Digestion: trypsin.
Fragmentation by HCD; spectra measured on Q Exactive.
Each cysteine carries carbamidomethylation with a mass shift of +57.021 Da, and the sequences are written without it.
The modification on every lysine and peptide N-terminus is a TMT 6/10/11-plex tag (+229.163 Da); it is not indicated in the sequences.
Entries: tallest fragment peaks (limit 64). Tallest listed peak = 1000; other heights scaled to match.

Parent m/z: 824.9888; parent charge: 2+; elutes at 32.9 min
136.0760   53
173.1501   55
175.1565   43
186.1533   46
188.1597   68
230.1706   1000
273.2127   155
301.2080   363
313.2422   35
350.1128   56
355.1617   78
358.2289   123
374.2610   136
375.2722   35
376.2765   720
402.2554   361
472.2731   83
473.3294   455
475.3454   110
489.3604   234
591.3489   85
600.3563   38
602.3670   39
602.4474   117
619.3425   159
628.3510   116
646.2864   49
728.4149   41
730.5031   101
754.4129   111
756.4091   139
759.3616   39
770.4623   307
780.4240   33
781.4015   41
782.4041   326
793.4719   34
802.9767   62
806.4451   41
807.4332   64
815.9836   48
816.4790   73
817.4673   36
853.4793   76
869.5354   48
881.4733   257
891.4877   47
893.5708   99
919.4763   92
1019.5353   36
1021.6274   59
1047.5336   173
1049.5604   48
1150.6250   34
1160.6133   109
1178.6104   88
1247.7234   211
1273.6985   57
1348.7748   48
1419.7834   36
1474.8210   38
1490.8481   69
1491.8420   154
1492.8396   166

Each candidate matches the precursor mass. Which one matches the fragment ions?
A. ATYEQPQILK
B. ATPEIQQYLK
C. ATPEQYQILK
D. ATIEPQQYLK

C
Count of matched b and y ions: 12 for A, 10 for B, 16 for C and 8 for D.

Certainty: confident, 99%
Fragment matches:
whole tag	230.17
y1	376.28
b1	301.21
b2	402.26
y2	489.36
y8	1247.72
b7	1047.53
a1	273.21
b5	756.41
a2	374.26
y3	602.45
b4	628.35
b8	1160.61
y4	730.50
y5	893.57
b6	919.48
int PEQ	355.16
prec-NH3++	816.48
y6	1021.63
b9	1273.70
Y immonium	136.08
int PEQYQ	646.29
prec-H2O++	815.98
y9	1348.77
a5	728.41
a4	600.36
a7	1019.54
Probably co-isolated: AGNFYVPAEPK (2+), giving b2 358.23, b3 472.27, y2 473.33, b4 619.34, y5 770.46, b5 782.40, y6 869.54, b6 881.47, b8 1049.56, b9 1178.61